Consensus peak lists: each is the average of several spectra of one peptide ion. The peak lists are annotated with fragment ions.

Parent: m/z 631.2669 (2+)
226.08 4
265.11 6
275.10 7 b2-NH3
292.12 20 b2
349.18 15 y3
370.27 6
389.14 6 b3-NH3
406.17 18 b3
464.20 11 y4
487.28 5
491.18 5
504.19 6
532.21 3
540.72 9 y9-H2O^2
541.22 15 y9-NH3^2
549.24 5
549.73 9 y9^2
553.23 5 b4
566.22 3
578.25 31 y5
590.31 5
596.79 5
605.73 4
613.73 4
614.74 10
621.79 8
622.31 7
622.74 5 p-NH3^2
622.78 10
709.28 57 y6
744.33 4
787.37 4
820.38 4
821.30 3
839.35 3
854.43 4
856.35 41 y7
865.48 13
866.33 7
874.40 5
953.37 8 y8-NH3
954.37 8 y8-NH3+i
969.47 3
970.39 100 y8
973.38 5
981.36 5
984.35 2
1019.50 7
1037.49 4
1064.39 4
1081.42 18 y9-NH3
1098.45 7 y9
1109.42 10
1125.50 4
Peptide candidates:
#1 YQNFMNDSSR (99%)
Calculated mass: 1260.5193 Da | Matched intensity: 67% | Bond coverage: 7 of 9

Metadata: Source species: Zea mays. MS/MS fragmentation: CID.